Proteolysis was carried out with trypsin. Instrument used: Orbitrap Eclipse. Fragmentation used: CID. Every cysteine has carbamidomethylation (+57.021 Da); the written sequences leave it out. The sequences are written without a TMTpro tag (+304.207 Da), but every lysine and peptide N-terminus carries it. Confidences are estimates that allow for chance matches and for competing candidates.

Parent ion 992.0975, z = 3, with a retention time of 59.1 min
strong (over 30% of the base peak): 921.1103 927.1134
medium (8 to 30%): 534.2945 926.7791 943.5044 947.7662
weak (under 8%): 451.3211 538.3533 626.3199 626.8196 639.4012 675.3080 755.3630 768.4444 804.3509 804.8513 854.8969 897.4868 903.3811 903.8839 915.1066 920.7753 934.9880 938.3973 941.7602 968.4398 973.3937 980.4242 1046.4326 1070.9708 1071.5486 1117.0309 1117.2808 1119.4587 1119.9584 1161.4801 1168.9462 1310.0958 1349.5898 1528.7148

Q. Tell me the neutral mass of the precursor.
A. The calculation (m/z − 1.00728) × 3 returns 2973.271 Da.

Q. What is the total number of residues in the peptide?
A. Residue count: 19.

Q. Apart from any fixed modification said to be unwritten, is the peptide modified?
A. Yes, report phosphorylation on S7 and phosphorylation on S11.

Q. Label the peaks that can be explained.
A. {"y1": 451.3211, "y2": 538.3533, "y3": 639.4012, "y4": 768.4444, "y5": 897.4868, "y7": 1071.5486, "b6²⁺": 534.2945, "b8²⁺": 675.3080, "b10²⁺": 804.3509, "b8-H3PO4²⁺": 626.3199, "b10-H3PO4²⁺": 755.3630, "b12-H3PO4²⁺": 903.3811, "b16-H3PO4²⁺": 1119.4587, "b8-H3PO4²⁺ M+1": 626.8196, "b10²⁺ M+1": 804.8513, "b12-H3PO4²⁺ M+1": 903.8839, "b16-H3PO4²⁺ M+1": 1119.9584}

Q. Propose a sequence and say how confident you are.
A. RTNIYDS(ph)DEES(ph)ESSEETSK, good

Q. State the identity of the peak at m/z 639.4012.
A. Identity of m/z 639.4012: y3 - the last 3 residues (TSK), charge 1+.